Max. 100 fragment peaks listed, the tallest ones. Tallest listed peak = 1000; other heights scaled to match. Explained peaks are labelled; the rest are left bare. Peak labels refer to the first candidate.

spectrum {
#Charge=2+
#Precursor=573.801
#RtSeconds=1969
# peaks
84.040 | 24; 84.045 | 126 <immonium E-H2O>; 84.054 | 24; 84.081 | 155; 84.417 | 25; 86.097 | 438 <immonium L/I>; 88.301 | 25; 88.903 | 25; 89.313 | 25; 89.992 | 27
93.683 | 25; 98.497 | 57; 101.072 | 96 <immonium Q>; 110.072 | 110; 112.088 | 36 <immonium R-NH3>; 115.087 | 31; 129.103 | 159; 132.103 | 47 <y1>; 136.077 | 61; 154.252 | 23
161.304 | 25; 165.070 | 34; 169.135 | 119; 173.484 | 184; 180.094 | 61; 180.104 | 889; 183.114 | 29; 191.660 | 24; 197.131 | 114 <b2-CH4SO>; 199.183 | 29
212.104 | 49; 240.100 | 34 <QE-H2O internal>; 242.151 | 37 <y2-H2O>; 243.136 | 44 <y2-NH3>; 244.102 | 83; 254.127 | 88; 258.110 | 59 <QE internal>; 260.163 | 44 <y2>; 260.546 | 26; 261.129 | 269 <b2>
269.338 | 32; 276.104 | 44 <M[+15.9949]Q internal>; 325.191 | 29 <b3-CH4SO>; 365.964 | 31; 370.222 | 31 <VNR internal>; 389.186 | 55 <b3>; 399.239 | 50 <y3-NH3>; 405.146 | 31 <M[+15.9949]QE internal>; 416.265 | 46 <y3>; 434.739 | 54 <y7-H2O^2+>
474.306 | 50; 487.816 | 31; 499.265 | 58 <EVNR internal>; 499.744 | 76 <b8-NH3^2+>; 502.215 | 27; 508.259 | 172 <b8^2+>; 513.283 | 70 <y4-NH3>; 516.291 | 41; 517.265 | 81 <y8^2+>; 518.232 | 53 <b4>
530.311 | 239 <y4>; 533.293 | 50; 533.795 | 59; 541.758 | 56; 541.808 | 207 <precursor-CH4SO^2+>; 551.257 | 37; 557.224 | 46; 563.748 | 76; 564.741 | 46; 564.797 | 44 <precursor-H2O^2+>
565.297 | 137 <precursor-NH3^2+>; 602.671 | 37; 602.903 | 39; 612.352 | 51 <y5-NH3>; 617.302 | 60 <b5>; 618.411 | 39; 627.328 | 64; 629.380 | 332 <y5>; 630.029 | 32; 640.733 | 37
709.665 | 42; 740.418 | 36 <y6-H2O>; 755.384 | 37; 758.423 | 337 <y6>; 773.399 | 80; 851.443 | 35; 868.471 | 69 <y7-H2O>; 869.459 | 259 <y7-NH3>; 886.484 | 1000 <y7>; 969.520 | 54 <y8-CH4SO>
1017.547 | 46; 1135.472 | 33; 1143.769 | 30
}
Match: LM[+15.9949]QEVNRQL
Confidence: 99%
Chemical formula: C47H83N15O16S
Monoisotopic mass: 1145.5863 Da
Explained intensity: 58%
Backbone bonds with an ion: 8 of 8
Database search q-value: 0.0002
Source protein: Coiled-coil domain-containing protein 85B (CCDC85B, Q15834)
Residues: 45-53
Neutral mass: 1145.587 Da
Order not fixed by the main ion series: none

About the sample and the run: The sample originates from Homo sapiens. Recorded for this sample: run type: fraction series; strain: SK-N-MC expressing HLA-A*02:01; material: cells; health: Ewing sarcoma; treatment: interferon gamma; dose: 100 IU/mL; time: 24 h; extract: HLA class I peptides (bb7.2 immunoprecipitation); fraction: 5. Protease: none. Spectra from Orbitrap Fusion, fragmentation method HCD.